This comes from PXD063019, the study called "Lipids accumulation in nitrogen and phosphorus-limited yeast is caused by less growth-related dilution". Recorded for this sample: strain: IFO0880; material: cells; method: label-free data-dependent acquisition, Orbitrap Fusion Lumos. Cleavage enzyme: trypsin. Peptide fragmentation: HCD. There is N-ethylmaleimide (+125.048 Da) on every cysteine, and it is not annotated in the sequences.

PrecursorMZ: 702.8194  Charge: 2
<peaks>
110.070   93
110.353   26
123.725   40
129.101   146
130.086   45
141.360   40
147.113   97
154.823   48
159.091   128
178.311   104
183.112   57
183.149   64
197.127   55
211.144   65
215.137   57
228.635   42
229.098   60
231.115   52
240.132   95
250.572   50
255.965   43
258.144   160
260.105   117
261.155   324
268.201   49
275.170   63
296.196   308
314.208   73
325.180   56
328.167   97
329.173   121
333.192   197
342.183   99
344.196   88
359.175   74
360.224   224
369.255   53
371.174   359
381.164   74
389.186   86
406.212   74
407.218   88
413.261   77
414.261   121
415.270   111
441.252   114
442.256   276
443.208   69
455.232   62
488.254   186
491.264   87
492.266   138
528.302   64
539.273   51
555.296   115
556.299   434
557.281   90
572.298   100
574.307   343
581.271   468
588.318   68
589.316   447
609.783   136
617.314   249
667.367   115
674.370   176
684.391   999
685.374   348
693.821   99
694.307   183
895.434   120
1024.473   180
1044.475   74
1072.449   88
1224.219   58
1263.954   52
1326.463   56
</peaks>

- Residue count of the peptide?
  Residue count: 11.

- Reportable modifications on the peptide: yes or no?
  None to report.

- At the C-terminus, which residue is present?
  K = lysine.

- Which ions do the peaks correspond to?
  y1 +K (147.113) | y2 +W (333.192) | y7 (895.434) | y8 +E (1024.473) | y9^2 +H (581.271) | y10^2 +G (609.783) | b3 +WGH (381.164) | b9 (1072.449) | y1-H2O (129.101) | y1-NH3 (130.086) | precursor-H2O^2 (693.821) | precursor-NH3^2 (694.307) | imm H (110.070) | imm W (159.091)

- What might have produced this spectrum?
  WGHEDQYGVWK (99%)

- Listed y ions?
  y1, y2, y7, y8, y9 and y10.

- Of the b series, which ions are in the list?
  b3 and b9.